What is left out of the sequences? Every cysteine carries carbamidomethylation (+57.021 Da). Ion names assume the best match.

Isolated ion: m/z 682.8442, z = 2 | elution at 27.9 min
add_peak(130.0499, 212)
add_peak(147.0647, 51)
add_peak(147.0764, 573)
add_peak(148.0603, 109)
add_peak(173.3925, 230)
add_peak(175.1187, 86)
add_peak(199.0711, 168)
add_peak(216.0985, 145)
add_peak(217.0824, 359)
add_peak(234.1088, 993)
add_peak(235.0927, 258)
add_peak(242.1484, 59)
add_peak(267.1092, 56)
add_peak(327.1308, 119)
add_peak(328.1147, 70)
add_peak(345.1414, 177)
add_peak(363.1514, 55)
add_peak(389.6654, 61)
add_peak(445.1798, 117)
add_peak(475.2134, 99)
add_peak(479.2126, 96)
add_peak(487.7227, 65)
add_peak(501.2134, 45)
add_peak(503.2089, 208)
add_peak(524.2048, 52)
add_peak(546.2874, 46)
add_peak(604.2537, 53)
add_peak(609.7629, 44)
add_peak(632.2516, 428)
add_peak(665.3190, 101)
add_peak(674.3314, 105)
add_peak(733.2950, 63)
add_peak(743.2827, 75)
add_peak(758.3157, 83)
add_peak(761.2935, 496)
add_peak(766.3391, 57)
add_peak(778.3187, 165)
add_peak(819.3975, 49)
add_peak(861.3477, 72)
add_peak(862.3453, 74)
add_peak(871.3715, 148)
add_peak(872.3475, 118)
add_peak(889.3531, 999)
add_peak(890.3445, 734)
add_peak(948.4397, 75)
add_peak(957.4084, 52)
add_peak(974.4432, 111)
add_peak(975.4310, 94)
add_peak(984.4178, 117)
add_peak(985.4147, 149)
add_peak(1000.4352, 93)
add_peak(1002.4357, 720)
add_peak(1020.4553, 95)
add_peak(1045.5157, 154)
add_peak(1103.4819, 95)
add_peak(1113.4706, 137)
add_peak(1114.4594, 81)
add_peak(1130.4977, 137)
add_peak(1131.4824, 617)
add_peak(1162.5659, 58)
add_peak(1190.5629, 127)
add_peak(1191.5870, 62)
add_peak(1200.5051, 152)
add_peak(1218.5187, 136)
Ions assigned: 1045.5157 = y9; 1190.5629 = b10; 674.3314 = prec-NH3 2+; 175.1187 = y1; 948.4397 = b8; 1162.5659 = a10; 819.3975 = b7; 546.2874 = y4
Ranked matches:
- YRGAELEELER 90%
Modified residues: none | Molecular formula: C58H93N17O21 | Error: +0.5 ppm | Share of listed intensity explained: 6% | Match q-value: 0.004 | Taxon: Ferrimicrobium acidiphilum | Precursor neutral mass: 1363.674 Da | Residues the ladder does not order: Y1-R2, G3-E7, L9-E10

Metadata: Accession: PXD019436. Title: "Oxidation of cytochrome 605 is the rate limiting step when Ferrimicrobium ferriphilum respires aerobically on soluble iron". Source organism: Ferrimicrobium acidiphilum DSM 19497. Sample conditions: run type: fraction series; strain: DSM 19497; material: cells; fraction: basic reverse phase fraction 03. For digestion, trypsin was used. Instrument used: Orbitrap Fusion. Fragmentation used: HCD.